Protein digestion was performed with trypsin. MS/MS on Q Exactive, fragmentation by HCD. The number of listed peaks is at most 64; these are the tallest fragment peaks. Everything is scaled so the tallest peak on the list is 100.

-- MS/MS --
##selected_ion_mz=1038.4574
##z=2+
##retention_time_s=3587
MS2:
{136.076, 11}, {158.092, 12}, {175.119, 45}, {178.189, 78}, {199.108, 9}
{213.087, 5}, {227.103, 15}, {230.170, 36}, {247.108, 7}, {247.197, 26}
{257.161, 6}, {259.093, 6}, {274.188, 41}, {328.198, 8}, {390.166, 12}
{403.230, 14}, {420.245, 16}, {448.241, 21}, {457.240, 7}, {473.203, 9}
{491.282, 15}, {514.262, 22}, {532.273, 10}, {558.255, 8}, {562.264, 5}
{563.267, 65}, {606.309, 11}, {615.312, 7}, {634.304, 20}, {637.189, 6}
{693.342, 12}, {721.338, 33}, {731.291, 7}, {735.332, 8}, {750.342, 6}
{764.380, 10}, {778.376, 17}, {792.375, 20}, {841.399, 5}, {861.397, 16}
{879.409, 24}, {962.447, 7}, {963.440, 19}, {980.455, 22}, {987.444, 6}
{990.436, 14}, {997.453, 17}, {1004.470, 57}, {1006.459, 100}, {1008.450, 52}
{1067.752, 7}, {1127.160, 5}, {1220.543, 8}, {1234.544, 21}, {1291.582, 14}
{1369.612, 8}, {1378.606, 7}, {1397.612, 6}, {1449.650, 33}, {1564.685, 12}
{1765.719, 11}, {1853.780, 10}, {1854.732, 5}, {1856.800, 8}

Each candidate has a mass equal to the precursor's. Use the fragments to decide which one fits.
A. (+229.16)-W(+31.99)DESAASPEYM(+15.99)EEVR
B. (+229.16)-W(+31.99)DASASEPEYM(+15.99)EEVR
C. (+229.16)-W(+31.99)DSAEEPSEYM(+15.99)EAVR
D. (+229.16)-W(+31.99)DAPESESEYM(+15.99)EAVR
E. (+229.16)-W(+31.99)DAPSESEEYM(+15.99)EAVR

B ((+229.16)-W(+31.99)DASASEPEYM(+15.99)EEVR).

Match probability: 90%
Peak identities: 136.076 is imm Y, 158.092 is y1-17, 175.119 is y1, 199.108 is EP-28 internal, 227.103 is EP internal, 230.170 is intact tag, 257.161 is y2-17, 259.093 is EE internal, 274.188 is y2, 390.166 is PEY internal, 403.230 is y3, 420.245 is a1, 448.241 is b1, 514.262 is y4-18, 532.273 is y4, 563.267 is b2, 606.309 is a3, 615.312 is y5-64, 634.304 is b3, 693.342 is a4, 721.338 is b4, 764.380 is a5, 778.376 is y6-64, 792.375 is b5, 861.397 is b6-18, 879.409 is b6, 980.455 is a7, 990.436 is b7-18, 1004.470 is y8-64, 1006.459 is prec-64^2, 1008.450 is b7, 1220.543 is y10-64, 1234.544 is b9, 1291.582 is y11-64, 1369.612 is a10, 1378.606 is y12-64, 1397.612 is b10, 1449.650 is y13-64, 1564.685 is y14-64